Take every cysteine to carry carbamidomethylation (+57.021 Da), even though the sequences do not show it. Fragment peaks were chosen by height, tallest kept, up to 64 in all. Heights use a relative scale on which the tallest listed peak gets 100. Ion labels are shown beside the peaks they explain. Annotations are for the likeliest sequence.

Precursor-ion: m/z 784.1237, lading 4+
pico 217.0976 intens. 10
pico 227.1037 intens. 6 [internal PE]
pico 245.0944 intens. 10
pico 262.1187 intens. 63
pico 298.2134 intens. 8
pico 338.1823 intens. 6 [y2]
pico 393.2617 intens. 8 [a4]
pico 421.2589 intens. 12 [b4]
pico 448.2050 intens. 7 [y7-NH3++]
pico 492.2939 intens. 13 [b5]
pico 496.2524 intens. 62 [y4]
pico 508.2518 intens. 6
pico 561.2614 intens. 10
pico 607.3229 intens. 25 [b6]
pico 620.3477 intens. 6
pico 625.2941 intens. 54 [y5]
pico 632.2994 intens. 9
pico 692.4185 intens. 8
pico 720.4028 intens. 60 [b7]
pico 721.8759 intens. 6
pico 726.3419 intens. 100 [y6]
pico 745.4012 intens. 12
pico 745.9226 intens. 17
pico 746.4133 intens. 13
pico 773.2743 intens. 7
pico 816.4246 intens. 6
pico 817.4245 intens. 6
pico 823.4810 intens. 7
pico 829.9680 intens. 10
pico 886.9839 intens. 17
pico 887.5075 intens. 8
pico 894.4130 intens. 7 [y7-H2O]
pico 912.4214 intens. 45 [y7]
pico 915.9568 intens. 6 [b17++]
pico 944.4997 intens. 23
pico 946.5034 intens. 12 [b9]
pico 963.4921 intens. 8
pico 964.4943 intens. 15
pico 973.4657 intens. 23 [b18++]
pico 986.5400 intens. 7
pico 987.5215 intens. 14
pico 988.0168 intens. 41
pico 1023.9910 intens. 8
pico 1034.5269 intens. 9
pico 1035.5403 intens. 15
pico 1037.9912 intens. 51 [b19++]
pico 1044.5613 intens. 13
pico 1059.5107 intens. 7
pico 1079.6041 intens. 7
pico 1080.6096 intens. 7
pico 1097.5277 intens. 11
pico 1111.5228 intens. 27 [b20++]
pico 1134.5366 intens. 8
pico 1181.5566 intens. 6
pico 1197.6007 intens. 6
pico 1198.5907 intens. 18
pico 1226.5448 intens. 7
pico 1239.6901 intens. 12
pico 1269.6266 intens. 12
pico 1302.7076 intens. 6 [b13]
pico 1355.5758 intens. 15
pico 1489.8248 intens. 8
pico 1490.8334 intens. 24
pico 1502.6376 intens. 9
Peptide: VLAHADIPELGSVHFDEDEFWTEGTYR (prob. 0.90)
Modified residues: none
Formula: C142H201N35O46
Calculated monoisotopic mass: 3132.4465 Da
Mass error: +6.1 ppm
Cleavages seen: 14 of 26
Protein: Matrix metalloproteinase-19 (MMP19, Q99542)
Protein positions: 176-202
Species: Homo sapiens
Neutral mass: 3132.466 Da
Residues the ladder does not order: V1-H4, P8-E9, L10-V13, H14-E17, G24-T25, Y26-R27

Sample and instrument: Origin (species): Homo sapiens. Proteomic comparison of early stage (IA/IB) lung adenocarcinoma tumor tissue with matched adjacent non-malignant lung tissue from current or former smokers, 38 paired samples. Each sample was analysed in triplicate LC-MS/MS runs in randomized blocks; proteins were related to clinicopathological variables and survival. Experimental condition: material: lung tissue; clinical group: adjacent non-malignant lung tissue; method: nanoLC-MS/MS, Q Exactive Plus, data-dependent, label-free. The protein sample was treated with trypsin for digestion. Fragmentation: HCD.